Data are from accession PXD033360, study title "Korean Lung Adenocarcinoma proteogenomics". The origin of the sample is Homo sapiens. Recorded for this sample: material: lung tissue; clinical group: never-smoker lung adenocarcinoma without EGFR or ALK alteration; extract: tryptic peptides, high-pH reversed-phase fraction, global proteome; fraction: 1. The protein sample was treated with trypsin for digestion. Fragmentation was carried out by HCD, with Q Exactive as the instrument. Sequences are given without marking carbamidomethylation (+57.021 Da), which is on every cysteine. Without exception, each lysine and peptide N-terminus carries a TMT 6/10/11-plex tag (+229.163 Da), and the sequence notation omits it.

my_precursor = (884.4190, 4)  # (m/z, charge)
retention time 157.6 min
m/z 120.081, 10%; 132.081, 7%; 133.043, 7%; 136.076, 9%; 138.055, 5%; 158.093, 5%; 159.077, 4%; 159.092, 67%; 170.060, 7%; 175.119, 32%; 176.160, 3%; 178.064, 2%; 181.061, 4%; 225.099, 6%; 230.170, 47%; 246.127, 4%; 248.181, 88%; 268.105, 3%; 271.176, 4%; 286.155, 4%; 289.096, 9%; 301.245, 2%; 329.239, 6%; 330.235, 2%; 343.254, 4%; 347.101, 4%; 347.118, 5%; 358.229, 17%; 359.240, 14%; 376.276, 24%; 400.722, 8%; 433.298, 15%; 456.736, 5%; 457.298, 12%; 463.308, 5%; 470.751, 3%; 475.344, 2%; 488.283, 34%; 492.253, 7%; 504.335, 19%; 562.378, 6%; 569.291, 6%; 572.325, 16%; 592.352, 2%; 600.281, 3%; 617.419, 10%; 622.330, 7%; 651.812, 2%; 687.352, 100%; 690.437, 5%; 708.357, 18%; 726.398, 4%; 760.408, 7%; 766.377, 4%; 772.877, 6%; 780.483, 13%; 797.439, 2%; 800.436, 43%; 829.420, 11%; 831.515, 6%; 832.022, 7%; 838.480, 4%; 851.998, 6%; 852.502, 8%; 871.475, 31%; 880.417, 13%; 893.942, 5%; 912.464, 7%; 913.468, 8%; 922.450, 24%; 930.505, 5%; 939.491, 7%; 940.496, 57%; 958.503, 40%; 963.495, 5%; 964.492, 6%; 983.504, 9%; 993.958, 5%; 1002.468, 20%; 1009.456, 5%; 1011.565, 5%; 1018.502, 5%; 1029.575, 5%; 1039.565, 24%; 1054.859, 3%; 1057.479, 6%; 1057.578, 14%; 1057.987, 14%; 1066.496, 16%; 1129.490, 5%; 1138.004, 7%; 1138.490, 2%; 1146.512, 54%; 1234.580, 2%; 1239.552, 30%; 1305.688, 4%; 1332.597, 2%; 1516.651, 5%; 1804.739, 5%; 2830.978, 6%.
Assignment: QVDDLASVWCQCGELELRHENYDEALR (confidence 0.99)
Elemental formula: C147[13C]4H233N42[15N]O51S2
Calculated monoisotopic mass: 3533.6507 Da
Precursor mass error: -1.1 ppm
Share of listed intensity explained: 67%
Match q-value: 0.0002
Source protein: Pre-mRNA-splicing factor SYF1 (XAB2, Q9HCS7)
Measured neutral mass: 3533.647 Da
Residues whose order the peaks leave open: W9-C10, Y22-D23, A25-L26
Fragment annotation:
- 687.352: b4
- 159.092: W immonium
- 940.496: b7-H2O
- 1146.512: y9
- 230.170: intact tag
- 800.436: b5
- 958.503: b7
- 488.283: y4
- 175.119: y1
- 871.475: b6
- 1239.552: y19 2+
- 1039.565: b8-H2O
- 922.450: y15 2+
- 1002.468: y16 2+
- 708.357: y11 2+
- 358.229: b1
- 572.325: b3
- 1066.496: y17 2+
- 359.240: y3
- 1057.987: y17-NH3 2+
- 1057.578: b8
- 880.417: y7
- 457.298: b2
- 829.420: y13 2+
- 289.096: internal CQ
- 136.076: Y immonium
- 133.043: C(cam) immonium
- 1138.004: y18-NH3 2+
- 772.877: y12 2+
- 347.118: internal WC
- 930.505: a7
- 1129.490: y9-NH3
- 893.942: y14 2+
- 158.093: y1-NH3
- 993.958: y16-NH3 2+
- 1009.456: y8
- 1029.575: a8
- 286.155: internal VW
- 347.101: internal CGE
- 766.377: y6
- 159.077: internal AS
- 271.176: y2-NH3
- 330.235: a1
- 651.812: y10 2+
- 1332.597: y21 2+